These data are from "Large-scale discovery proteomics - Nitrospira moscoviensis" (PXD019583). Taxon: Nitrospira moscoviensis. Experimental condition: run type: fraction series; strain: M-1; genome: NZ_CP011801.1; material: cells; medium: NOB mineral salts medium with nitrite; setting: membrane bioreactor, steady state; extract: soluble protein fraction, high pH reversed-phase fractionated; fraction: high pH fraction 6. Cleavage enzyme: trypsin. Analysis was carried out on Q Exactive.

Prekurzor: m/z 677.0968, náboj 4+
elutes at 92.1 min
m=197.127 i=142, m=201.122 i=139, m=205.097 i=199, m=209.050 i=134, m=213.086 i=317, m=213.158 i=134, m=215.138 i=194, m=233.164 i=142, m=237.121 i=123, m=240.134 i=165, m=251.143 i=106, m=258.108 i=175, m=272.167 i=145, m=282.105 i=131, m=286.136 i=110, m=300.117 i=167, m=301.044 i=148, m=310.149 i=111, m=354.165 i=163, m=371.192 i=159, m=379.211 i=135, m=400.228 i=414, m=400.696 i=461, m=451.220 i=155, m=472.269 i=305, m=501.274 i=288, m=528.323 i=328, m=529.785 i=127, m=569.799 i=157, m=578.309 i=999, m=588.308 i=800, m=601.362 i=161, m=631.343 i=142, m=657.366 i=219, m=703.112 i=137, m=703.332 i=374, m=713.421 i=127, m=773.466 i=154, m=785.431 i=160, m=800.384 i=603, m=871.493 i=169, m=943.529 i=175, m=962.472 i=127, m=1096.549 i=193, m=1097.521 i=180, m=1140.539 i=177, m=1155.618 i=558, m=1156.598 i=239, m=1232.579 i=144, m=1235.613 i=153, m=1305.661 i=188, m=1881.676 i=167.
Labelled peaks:
ion	m/z
a2	233.164
y4^2	251.143
int. PDS-H2O	282.105
int. SPT	286.136
int. PDS	300.117
int. QEL	371.192
y7^2	400.696
y8^2	451.220
y4	501.274
y5	588.308
b5	631.343
y6	703.332
y7	800.384
y10-NH3	1096.549
Call: LFQELVELEAAHPDLVTPDSPTQR (confidence 90%)
Mods: none; Elemental formula: C120H189N31O40; Theoretical neutral mass: 2704.3708 Da; Precursor mass error: -4.7 ppm; Backbone bonds with an ion: 6 of 23; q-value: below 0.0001; Protein: DNA ligase (ligA, A0A0K2GCN1); Position in protein: 73-96; Measured neutral mass: 2704.358 Da